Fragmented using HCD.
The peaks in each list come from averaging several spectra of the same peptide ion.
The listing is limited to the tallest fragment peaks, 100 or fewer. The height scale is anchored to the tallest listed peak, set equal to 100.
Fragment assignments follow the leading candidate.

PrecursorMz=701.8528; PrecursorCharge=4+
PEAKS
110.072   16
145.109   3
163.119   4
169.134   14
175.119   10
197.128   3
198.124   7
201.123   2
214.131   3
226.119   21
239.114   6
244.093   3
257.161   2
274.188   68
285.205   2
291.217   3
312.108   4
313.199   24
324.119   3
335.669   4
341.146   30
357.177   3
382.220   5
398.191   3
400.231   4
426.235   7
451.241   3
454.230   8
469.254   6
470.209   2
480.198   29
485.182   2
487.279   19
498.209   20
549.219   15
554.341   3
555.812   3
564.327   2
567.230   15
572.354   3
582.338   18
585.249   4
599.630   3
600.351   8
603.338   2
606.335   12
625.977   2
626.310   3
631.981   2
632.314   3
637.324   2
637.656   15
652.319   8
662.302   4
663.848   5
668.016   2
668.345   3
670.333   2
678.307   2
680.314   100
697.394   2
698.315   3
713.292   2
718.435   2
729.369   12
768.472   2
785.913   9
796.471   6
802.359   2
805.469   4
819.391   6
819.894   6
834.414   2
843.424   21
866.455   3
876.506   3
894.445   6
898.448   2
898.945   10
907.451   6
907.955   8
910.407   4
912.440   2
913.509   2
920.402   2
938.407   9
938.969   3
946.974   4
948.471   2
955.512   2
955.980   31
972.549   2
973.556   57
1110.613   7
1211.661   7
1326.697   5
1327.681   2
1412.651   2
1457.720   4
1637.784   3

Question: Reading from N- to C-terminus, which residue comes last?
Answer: The residue is arginine (R).

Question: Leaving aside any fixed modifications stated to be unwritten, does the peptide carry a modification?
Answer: Yes. To be listed: an iTRAQ 4-plex tag on the N-terminus, phosphorylation on S1 and an iTRAQ 4-plex tag on K20.

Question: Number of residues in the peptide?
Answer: 23 residues.

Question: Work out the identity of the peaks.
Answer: y1 = 175.119; y2 = 274.188; y5 = 718.435; y6 = 805.469; y7 = 876.506; y8 = 973.556; y8 2+ = 487.279; y9 = 1110.613; y9 2+ = 555.812; y10 = 1211.661; y10 2+ = 606.335; y11 = 1326.697; y11 2+ = 663.848; y12 = 1457.720; y12 2+ = 729.369; y13 2+ = 785.913; y14 2+ = 843.424; y15 2+ = 907.451; y16 2+ = 955.980; y16 3+ = 637.656; b1 = 312.108; b3 = 498.209; b7 = 894.445; y2-NH3 = 257.161; y14-H2O 2+ = 834.414; y15-H2O 2+ = 898.448; y15-NH3 2+ = 898.945; y16-H2O 2+ = 946.974; b2-H3PO4 = 313.199; b3-H3PO4 = 400.231; b3-H2O = 480.198; b4-H2O = 567.230; b5-H3PO4 = 600.351; b5-H2O = 680.314; b6-H3PO4 = 697.394; b7-H3PO4 = 796.471; a3 = 470.209; a7 = 866.455; int PV-CO = 169.134; int PV = 197.128; int PQ-CO = 198.124; int SI = 201.123; int PQ = 226.119; int TH = 239.114; int QD = 244.093; int PQD = 341.146; int QDI = 357.177; int PQDI = 454.230; int MDTH = 485.182; immonium H = 110.072; whole tag = 145.109; y15 2+ M+1 = 907.955; y11 M+1 = 1327.681

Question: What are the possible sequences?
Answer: (+144.10)-S(+79.97)VSSIPVPQDIMDTHPASGK(+144.10)DVR - 0.98

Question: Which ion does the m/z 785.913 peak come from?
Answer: m/z 785.913: y13 2+, the last 13 residues (IMDTHPASGKDVR), charge 2+.